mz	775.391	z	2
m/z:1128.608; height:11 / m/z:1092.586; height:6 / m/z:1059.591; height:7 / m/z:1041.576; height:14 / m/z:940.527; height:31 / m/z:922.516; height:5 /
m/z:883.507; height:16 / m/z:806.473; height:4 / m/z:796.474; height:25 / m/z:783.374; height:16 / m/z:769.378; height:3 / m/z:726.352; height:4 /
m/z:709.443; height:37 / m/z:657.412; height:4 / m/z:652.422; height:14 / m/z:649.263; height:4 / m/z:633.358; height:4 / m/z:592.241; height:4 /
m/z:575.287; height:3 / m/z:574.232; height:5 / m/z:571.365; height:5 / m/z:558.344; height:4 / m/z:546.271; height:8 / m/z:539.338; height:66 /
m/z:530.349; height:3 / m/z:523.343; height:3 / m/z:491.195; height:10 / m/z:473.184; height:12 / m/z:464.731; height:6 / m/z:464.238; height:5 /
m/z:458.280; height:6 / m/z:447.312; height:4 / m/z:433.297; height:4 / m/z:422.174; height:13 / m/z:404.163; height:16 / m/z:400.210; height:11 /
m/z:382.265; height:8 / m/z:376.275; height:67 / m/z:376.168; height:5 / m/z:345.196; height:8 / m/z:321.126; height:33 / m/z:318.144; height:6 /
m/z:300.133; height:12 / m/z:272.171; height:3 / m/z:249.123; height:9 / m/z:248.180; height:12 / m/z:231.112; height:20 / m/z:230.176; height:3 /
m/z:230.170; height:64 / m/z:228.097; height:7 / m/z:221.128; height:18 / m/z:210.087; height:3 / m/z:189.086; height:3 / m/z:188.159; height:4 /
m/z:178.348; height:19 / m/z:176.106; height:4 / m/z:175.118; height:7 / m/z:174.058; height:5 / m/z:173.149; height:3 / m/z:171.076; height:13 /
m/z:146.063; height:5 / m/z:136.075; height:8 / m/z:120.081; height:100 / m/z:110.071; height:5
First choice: [Acetyl]-MFTSTGSSGLYK[TMT6plex]
Certainty: almost certain, 99%
Other contenders: none
Modifications: acetylation on the N-terminus and a TMT 6/10/11-plex tag on K12
Calculated mass: 1548.7697 Da
Bond coverage: 11 of 11
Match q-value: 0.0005
Measured neutral mass: 1548.767 Da
Order not fixed by the main ion series: none
Labelled peaks:
m/z:1128.608; height:11; ann:y9 / m/z:1092.586; height:6; ann:? / m/z:1059.591; height:7; ann:? / m/z:1041.576; height:14; ann:y8 / m/z:940.527; height:31; ann:y7 / m/z:922.516; height:5; ann:y7-H2O /
m/z:883.507; height:16; ann:y6 / m/z:806.473; height:4; ann:? / m/z:796.474; height:25; ann:y5 / m/z:783.374; height:16; ann:? / m/z:769.378; height:3; ann:? / m/z:726.352; height:4; ann:? /
m/z:709.443; height:37; ann:y4 / m/z:657.412; height:4; ann:? / m/z:652.422; height:14; ann:y3 / m/z:649.263; height:4; ann:b6-H2O / m/z:633.358; height:4; ann:? / m/z:592.241; height:4; ann:b5-H2O /
m/z:575.287; height:3; ann:? / m/z:574.232; height:5; ann:? / m/z:571.365; height:5; ann:? / m/z:558.344; height:4; ann:? / m/z:546.271; height:8; ann:? / m/z:539.338; height:66; ann:y2 /
m/z:530.349; height:3; ann:? / m/z:523.343; height:3; ann:? / m/z:491.195; height:10; ann:b4-H2O / m/z:473.184; height:12; ann:? / m/z:464.731; height:6; ann:? / m/z:464.238; height:5; ann:? /
m/z:458.280; height:6; ann:? / m/z:447.312; height:4; ann:? / m/z:433.297; height:4; ann:? / m/z:422.174; height:13; ann:b3 / m/z:404.163; height:16; ann:b3-H2O / m/z:400.210; height:11; ann:? /
m/z:382.265; height:8; ann:? / m/z:376.275; height:67; ann:y1 / m/z:376.168; height:5; ann:? / m/z:345.196; height:8; ann:? / m/z:321.126; height:33; ann:b2 / m/z:318.144; height:6; ann:? /
m/z:300.133; height:12; ann:? / m/z:272.171; height:3; ann:? / m/z:249.123; height:9; ann:internal-FT / m/z:248.180; height:12; ann:? / m/z:231.112; height:20; ann:internal-FT-H2O / m/z:230.176; height:3; ann:? /
m/z:230.170; height:64; ann:tag ion / m/z:228.097; height:7; ann:? / m/z:221.128; height:18; ann:internal-FT-CO / m/z:210.087; height:3; ann:? / m/z:189.086; height:3; ann:internal-TS / m/z:188.159; height:4; ann:? /
m/z:178.348; height:19; ann:? / m/z:176.106; height:4; ann:? / m/z:175.118; height:7; ann:? / m/z:174.058; height:5; ann:b1 / m/z:173.149; height:3; ann:? / m/z:171.076; height:13; ann:internal-TS-H2O /
m/z:146.063; height:5; ann:a1 / m/z:136.075; height:8; ann:immonium Y / m/z:120.081; height:100; ann:immonium F / m/z:110.071; height:5; ann:?

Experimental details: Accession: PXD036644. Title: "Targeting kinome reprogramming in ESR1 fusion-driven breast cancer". Species listed for the study: Homo sapiens and Mus musculus. The sample: material: patient-derived xenograft tumor; clinical group: ER-positive breast cancer; fraction: 05. Enzyme: trypsin. Acquired on LTQ Orbitrap with HCD.